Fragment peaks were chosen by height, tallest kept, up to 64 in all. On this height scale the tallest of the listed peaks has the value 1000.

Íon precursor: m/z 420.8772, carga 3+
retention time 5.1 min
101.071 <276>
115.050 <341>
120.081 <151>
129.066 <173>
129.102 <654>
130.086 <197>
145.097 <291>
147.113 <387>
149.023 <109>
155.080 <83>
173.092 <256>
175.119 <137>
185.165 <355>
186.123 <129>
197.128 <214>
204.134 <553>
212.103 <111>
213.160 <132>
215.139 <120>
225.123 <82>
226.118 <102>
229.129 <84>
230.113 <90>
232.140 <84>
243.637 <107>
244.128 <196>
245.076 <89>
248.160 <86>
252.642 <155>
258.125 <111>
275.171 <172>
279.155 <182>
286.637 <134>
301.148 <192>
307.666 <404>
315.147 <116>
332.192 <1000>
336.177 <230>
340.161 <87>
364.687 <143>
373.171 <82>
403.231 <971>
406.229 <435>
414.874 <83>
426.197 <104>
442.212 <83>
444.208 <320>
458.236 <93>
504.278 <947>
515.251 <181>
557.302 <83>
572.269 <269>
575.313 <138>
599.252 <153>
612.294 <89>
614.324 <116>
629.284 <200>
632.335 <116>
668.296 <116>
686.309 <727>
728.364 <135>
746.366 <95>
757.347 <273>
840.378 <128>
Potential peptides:
- KDEAAGGGATAGAGK, probability 99%
PTMs: none | Calculated monoisotopic mass: 1259.6106 Da | Error: -0.7 ppm | Explained intensity: 81% | Backbone bonds with an ion: 13 of 14 | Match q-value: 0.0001
Identified fragments:
101.071 <276> internal AG-28
115.050 <341> internal GG
120.081 <151> ?
129.066 <173> internal AG
129.102 <654> y1-18
130.086 <197> y1-17
145.097 <291> internal AT-28
147.113 <387> y1
149.023 <109> ?
155.080 <83> internal AT-18
173.092 <256> internal AT
175.119 <137> ?
185.165 <355> ?
186.123 <129> y2-18
197.128 <214> ?
204.134 <553> y2
212.103 <111> internal GAT-18
213.160 <132> ?
215.139 <120> ?
225.123 <82> ?
226.118 <102> b2-18
229.129 <84> ?
230.113 <90> internal GAT
232.140 <84> ?
243.637 <107> y6-18^2+
244.128 <196> b2
245.076 <89> internal DE
248.160 <86> ?
252.642 <155> y6^2+
258.125 <111> b5^2+
275.171 <172> y3
279.155 <182> y7-18^2+
286.637 <134> b6^2+
301.148 <192> internal GATA
307.666 <404> y8-18^2+
315.147 <116> b7^2+
332.192 <1000> y4
336.177 <230> y9-18^2+
340.161 <87> ?
364.687 <143> y10-18^2+
373.171 <82> b3
403.231 <971> y5
406.229 <435> ?
414.874 <83> prec-18^3+
426.197 <104> b4-18
442.212 <83> ?
444.208 <320> b4
458.236 <93> ?
504.278 <947> y6
515.251 <181> ?
557.302 <83> y7-18
572.269 <269> b6
575.313 <138> y7
599.252 <153> ?
612.294 <89> ?
614.324 <116> y8-18
629.284 <200> b7
632.335 <116> y8
668.296 <116> b8-18
686.309 <727> b8
728.364 <135> y10-18
746.366 <95> ?
757.347 <273> b9
840.378 <128> b10-18

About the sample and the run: Taxonomy: Marchantia polymorpha. Recorded for this sample: run type: fraction series; material: thallus with rhizoids; pooled conditions: Tak-1, Tak-2, Mpfer-1, Mpmri-1; extract: strong cation exchange fractionation; fraction: SCX fraction 5. Digested with trypsin. Mass spectrometer Q Exactive Plus, fragmentation HCD.